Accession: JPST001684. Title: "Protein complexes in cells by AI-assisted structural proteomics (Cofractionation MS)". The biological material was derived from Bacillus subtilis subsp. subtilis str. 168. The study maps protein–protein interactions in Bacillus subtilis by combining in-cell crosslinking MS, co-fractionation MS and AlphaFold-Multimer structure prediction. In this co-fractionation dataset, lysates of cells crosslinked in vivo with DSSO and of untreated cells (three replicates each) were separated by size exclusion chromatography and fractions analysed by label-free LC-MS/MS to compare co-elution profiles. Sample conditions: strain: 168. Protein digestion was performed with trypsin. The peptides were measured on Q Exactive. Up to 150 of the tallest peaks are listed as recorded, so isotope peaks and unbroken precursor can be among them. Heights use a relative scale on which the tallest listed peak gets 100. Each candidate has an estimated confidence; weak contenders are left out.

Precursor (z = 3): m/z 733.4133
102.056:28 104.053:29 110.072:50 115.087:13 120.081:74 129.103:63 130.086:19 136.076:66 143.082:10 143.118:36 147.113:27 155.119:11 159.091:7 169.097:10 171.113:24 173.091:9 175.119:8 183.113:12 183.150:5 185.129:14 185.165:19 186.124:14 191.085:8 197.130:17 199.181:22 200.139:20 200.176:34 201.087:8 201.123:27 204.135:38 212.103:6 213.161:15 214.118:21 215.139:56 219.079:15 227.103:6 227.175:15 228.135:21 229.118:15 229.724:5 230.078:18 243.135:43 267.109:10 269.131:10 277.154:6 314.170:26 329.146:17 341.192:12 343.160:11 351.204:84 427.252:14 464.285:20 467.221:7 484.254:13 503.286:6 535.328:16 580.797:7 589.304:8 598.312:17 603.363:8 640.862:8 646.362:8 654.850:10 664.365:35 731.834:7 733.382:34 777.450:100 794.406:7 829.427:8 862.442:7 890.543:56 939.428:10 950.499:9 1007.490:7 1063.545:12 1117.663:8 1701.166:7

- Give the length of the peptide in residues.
  Its length is 19 residues.

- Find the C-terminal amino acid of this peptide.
  K (lysine).

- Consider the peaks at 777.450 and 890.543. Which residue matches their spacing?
  The match is leucine or isoleucine (L/I): gap 113.093, residue mass 113.084.

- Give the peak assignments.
  147.113 → y(1) +K
204.135 → y(2) +G
351.204 → y(3) +F
464.285 → y(4) +L
535.328 → y(5) +A
664.365 → y(6) +E
777.450 → y(7) +L
890.543 → y(8) +L
1117.663 → y(10) +NL
243.135 → b(2) +EL
598.312 → b(10)++
654.850 → b(11)++ +L
129.103 → y(1)-H2O
130.086 → y(1)-NH3
186.124 → y(2)-H2O
646.362 → y(6)-H2O
603.363 → b(5)-H2O
1063.545 → b(9)-H2O
589.304 → b(10)-H2O++
102.056 → a(1)
215.139 → a(2)
173.091 → internal-EA-CO
183.113 → internal-LS-H2O
185.129 → internal-AL
191.085 → internal-SM-CO
199.181 → internal-LL-CO
200.139 → internal-NL-CO
201.087 → internal-EA
201.123 → internal-LS
219.079 → internal-SM
227.175 → internal-LL
228.135 → internal-NL
267.109 → internal-HE
314.170 → internal-LEA
427.252 → internal-LLEA
104.053 → immonium M
110.072 → immonium H
120.081 → immonium F

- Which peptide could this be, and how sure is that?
  ELLKHELSMNLLLEALFGK [almost certain]

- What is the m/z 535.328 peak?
  Ion y(5) is the peak at m/z 535.328: the last 5 residues (ALFGK), charge 1+.

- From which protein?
  Uncharacterized zinc protease YmfH (ymfH, O31766), residues 275 to 293.

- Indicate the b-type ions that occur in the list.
  b2, b10 and b11.